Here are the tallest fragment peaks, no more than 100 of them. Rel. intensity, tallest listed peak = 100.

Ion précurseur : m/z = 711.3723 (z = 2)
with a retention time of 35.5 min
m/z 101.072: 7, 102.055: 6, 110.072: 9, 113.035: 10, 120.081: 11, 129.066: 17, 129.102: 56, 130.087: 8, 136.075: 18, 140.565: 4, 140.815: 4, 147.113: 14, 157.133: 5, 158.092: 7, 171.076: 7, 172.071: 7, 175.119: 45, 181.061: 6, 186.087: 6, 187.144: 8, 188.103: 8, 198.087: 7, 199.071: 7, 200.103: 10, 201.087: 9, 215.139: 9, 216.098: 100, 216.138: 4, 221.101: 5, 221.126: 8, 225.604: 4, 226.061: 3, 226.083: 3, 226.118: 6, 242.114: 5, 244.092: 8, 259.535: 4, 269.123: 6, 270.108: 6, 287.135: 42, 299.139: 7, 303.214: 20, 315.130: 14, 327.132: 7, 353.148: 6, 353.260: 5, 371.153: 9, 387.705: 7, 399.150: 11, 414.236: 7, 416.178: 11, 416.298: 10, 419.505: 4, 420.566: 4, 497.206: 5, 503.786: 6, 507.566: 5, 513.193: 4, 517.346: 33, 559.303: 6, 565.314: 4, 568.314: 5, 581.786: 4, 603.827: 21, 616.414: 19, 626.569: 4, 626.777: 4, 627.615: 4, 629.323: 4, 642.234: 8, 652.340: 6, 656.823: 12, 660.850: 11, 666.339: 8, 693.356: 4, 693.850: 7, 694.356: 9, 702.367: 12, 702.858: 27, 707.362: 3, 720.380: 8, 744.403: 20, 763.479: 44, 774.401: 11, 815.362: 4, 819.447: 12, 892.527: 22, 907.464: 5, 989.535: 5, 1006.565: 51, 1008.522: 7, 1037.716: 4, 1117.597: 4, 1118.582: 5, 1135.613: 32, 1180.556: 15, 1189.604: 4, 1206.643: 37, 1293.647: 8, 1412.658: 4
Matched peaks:
imm(Y): 136.075
y(1)-NH3: 158.092
y(1): 175.119
b(4): 414.236
y(11)-H2O 2+: 581.786
precursor-H2O 2+: 702.367
precursor-NH3 2+: 702.858
y(7): 744.403
y(8): 907.464
y(9): 1008.522
y(11): 1180.556
y(12): 1293.647
Match: KLGDTYPSISNAR
Est. probability: 90%
Mods: none
Mass error: -0.7 ppm
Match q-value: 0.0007
Source protein: Aminopeptidase B (RNPEP, Q9H4A4)
Location: 555-567
Precursor neutral mass: 1420.730 Da
Residues whose order the peaks leave open: G3-D4, P7-A12

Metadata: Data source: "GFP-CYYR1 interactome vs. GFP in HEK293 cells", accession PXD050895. Biological source: Homo sapiens. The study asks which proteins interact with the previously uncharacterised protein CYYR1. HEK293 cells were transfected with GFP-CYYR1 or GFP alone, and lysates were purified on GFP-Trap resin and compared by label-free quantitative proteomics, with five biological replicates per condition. The digesting enzyme was trypsin. The measurements used Q Exactive HF-X as the mass spectrometer and HCD for fragmentation.